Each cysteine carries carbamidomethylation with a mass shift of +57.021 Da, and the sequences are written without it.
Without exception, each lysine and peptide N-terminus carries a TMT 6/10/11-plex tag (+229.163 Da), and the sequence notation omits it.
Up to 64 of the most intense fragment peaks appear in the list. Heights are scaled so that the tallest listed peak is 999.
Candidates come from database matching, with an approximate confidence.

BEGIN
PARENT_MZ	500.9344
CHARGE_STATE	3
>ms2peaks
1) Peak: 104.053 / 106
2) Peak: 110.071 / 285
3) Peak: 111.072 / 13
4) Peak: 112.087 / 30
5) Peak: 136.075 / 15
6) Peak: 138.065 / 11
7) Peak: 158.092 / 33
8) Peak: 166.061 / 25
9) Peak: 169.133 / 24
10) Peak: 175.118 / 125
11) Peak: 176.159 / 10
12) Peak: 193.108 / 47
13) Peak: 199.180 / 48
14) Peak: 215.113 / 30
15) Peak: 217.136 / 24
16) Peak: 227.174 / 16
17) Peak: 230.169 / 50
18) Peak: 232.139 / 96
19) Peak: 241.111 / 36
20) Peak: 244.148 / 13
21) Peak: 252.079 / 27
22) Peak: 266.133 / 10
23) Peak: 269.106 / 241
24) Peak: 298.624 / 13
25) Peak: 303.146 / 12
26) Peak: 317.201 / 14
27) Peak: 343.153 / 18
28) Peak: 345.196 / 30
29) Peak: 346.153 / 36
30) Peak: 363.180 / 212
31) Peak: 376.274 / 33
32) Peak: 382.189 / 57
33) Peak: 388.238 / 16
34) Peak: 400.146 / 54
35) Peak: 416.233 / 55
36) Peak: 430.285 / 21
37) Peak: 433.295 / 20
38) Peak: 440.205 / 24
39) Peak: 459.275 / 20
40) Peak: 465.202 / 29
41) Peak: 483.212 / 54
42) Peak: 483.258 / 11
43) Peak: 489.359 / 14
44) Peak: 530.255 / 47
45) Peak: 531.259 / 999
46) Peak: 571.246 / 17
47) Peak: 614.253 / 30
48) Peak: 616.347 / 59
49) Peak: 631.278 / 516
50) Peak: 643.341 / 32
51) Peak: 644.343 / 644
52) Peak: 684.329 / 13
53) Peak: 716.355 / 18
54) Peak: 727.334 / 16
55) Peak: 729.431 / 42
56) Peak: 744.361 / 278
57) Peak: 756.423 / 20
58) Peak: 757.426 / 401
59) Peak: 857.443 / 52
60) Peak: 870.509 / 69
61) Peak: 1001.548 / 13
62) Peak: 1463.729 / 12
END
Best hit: DADILIMHMGR (almost certain)
Molecular formula: C61[13C]4H110N17[15N]O18S2 | Calculated monoisotopic mass: 1499.7791 Da | Precursor mass error: +1.5 ppm | Backbone bonds with an ion: 10 of 10 | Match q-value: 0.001 | Protein match: L-fucose kinase (NEMVEDRAFT_v1g168454, A7SAS0) | Taxon: Nematostella vectensis | Neutral mass: 1499.781 Da | Specificity: one end was not made by the enzyme | Order taken from the database: none
Marked peaks:
ion	m/z
y1	175.12
y2	232.14
y3	363.18
y5	631.28
y6	744.36
y7	857.44
b1	345.20
b2	416.23
b3	531.26
b4	644.34
b5	757.43
b6	870.51
b7	1001.55
y1-17	158.09
y2-17	215.11
y3-17	346.15
y4-17	483.21
y5-17	614.25
y6-17	727.33
a1	317.20
a2	388.24
a4	616.35
a5	729.43
internal IL-28	199.18
internal IL	227.17
internal MH-28	241.11
internal MH	269.11
internal IMH	382.19
internal MHM	400.15
immonium M	104.05
immonium H	110.07
immonium R-17	112.09
intact tag	230.17

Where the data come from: This one is from Nematostella vectensis. Experimental condition: material: decellularized mesoglea (extracellular matrix). Protease used: trypsin. The peptides were measured on Q Exactive.